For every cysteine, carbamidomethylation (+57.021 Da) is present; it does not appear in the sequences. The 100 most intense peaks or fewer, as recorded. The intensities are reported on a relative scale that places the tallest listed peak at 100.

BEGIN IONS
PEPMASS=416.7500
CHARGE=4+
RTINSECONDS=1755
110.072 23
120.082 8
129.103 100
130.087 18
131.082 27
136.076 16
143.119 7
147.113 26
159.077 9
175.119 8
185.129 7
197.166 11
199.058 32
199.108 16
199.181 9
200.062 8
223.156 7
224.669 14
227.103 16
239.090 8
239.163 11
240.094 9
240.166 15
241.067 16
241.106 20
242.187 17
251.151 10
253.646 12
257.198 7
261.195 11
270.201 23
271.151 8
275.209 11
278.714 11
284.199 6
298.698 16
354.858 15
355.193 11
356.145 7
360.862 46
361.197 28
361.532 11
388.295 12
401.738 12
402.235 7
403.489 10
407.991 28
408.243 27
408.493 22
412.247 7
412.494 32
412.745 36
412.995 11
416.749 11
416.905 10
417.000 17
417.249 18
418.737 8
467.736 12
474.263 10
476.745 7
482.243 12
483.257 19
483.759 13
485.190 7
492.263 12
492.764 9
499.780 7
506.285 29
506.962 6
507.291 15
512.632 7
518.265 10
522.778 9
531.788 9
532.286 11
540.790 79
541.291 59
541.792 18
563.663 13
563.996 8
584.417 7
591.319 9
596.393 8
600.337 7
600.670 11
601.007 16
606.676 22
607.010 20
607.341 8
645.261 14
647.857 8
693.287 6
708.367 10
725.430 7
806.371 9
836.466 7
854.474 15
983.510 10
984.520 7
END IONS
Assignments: 147.113 (y1); 275.209 (y2); 388.295 (y3); 596.393 (y5); 298.698 (y5^2); 725.430 (y6); 854.474 (y7); 983.510 (y8); 492.263 (y8^2); 540.790 (y9^2); 360.862 (y9^3); 591.319 (y10^2); 647.857 (y11^2); 512.632 (y13^3); 242.187 (b2); 584.417 (b5); 129.103 (y1-H2O); 130.087 (y1-NH3); 257.198 (y2-H2O); 836.466 (y7-H2O); 418.737 (y7-H2O^2); 483.257 (y8-H2O^2); 531.788 (y9-H2O^2); 284.199 (b5-NH3^2); 412.247 (parent-H2O^4); 412.494 (parent-NH3^4); 416.749 (parent^4); 356.145 (int PEE); 485.190 (int PEEE); 693.287 (int PEEEAH); 110.072 (immonium H); 361.197 (y9^3 M+1); 361.532 (y9^3 M+2); 412.745 (parent-NH3^4 M+1); 412.995 (parent-NH3^4 M+2); 417.000 (parent^4 M+1); 417.249 (parent^4 M+2); 483.759 (y8-H2O^2 M+1); 492.764 (y8^2 M+1); 532.286 (y9-H2O^2 M+1); 541.291 (y9^2 M+1); 541.792 (y9^2 M+2); 984.520 (y8 M+1)
Top candidate: KIKLTPEEEAHLKK
Estimated confidence: 0.99
Modifications: none; Calculated monoisotopic mass: 1662.9669 Da; Matched intensity: 52%; Protein match: L-lactate dehydrogenase A-like 6B (LDHAL6B, Q9BYZ2); Protein positions: 354-367; Observed mass: 1662.971 Da; Stretches of unproven order: A10-H11

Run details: Taxonomy: Homo sapiens. Fragmentation = HCD.